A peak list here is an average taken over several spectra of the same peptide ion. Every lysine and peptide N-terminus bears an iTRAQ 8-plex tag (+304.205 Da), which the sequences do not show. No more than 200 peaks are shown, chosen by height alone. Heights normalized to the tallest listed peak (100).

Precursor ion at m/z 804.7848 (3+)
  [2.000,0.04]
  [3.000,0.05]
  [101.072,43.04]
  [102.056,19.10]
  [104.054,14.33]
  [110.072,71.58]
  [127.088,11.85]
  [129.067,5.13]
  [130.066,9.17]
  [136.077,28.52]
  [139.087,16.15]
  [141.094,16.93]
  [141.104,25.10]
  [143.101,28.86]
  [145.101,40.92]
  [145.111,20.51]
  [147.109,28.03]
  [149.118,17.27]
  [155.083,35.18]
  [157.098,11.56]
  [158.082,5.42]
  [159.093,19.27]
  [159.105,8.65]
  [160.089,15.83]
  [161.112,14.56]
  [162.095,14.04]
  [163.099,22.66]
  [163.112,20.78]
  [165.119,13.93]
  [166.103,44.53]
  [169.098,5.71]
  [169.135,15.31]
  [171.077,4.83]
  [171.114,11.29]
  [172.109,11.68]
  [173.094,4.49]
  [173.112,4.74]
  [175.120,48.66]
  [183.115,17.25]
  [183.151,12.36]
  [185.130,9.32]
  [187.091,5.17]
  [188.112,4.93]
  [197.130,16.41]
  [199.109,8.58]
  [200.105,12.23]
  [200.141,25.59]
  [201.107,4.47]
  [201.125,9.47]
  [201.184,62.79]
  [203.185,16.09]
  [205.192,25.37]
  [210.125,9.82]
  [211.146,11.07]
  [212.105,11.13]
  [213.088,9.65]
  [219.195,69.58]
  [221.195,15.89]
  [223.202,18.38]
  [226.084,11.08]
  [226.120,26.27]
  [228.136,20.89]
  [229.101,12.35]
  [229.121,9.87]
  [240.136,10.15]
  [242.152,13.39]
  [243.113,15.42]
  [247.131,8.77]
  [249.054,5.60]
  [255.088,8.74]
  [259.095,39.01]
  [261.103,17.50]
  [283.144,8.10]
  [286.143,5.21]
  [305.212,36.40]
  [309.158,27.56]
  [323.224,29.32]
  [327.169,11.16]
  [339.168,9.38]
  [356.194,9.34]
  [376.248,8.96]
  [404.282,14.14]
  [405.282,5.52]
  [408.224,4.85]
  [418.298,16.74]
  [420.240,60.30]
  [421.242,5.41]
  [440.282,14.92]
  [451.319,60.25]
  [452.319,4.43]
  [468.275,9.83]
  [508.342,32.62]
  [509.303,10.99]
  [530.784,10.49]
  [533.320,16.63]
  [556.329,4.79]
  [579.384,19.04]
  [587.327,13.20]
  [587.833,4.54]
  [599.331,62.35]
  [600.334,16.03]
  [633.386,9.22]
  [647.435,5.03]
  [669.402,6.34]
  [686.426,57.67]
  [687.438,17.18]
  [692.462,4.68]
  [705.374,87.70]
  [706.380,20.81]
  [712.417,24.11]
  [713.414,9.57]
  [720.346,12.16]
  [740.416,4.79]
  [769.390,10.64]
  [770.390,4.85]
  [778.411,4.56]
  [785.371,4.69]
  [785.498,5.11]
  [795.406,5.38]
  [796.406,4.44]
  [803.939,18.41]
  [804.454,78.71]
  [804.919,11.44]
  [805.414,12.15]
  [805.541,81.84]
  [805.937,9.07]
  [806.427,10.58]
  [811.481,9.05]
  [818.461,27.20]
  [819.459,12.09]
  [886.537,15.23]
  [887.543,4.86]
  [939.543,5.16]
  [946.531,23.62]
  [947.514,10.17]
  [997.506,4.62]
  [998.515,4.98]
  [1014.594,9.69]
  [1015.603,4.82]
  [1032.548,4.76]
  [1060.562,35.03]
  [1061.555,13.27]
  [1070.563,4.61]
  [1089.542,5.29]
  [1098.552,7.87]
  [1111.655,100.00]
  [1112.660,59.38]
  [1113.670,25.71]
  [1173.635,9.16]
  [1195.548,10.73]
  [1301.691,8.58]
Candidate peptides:
1) DIGDLQNLQPGATVPVTLTR (99%)
Formula: C98[13C]7H178N29[15N]O34
Bonds covered: 13 of 19
Organism: Escherichia coli
Stretches of unproven order: G3-D4, G11-A12, P15-T19
Assigned peaks: 101.072 imm. Q, 175.120 y1, 226.120 int(PGA), 283.144 int(QPG), 286.143 int(IGD), 305.212 intact tag, 327.169 int(PGAT), 356.194 int(LQN), 420.240 b1, 421.242 b1 iso1, 533.320 b2, 556.329 y11++, 669.402 y6-NH3, 686.426 y6, 687.438 y6 iso1, 705.374 b4, 706.380 b4 iso1, 785.498 y7, 818.461 b5, 819.459 b5 iso1, 886.537 y8, 887.543 y8 iso1, 939.543 y9-H2O, 946.531 b6, 1014.594 y10, 1015.603 y10 iso1, 1060.562 b7, 1061.555 b7 iso1, 1111.655 y11, 1112.660 y11 iso1, 1113.670 y11 iso2, 1173.635 b8, 1301.691 b9

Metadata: The sample derives from Escherichia coli. Peptide fragmentation: HCD.